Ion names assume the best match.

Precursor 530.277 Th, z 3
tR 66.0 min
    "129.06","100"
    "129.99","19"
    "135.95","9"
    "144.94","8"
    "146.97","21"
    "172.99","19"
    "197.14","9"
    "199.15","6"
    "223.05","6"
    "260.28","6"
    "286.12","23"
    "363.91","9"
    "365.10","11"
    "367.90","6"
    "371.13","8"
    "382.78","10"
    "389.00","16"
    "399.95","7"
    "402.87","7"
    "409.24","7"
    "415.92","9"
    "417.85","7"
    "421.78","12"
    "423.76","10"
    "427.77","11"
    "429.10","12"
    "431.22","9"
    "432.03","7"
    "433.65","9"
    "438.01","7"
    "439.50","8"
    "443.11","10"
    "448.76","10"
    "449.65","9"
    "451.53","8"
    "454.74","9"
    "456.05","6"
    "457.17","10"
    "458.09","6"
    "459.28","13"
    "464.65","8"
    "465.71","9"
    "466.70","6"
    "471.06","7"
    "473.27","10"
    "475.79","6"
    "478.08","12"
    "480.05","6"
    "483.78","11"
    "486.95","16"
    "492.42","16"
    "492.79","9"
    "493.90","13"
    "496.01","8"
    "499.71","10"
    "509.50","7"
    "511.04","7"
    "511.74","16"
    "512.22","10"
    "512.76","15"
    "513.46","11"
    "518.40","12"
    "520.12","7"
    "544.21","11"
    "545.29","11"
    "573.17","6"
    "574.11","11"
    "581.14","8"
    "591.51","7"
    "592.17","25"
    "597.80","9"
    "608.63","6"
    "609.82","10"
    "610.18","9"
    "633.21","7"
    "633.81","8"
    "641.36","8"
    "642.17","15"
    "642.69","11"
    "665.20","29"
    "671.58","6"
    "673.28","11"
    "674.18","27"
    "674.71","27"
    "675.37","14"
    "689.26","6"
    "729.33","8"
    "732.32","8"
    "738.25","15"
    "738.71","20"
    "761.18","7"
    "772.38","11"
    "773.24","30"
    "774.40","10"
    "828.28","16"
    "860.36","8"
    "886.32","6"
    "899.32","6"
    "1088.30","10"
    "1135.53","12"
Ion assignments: {"y1 +K": 146.97, "y4 +FAL": 478.08, "y5 +N": 592.17, "y7 +VH": 828.28, "y8 +A": 899.32, "y10++ +M(ox)D": 581.14, "y11++ +G": 609.82, "y12++ +E": 674.18, "y13++ +K": 738.25, "b3 +LKE": 371.13, "b7": 761.18, "b8 +V": 860.36, "y1-H2O": 129.06, "b12++ or y12-H2O++": 665.20}
Leading candidate: LKEGM(ox)DAVHNFALK
Confidence: very high, 99%
Molecular formula: C70H113N19O21S; Share of listed intensity explained: 25%; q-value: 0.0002; From protein: Cytochrome c5 family protein (H16_A3614, Q0K5Q0); Protein positions: 254-267; Species: Cupriavidus necator

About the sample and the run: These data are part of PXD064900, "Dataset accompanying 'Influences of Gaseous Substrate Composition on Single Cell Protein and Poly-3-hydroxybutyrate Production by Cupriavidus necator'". The sample under study is from Cupriavidus necator H16. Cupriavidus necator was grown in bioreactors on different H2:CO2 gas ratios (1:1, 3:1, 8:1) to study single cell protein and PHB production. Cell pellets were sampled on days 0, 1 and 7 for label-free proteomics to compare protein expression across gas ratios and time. Sample details: strain: H16 (ATCC 17699); material: cell pellet; medium: defined minimal medium DSM 55 modified. Protein digestion was performed with trypsin. Source instrument: Orbitrap Fusion Lumos. MS2 resolution: low (0.5 m/z tolerance).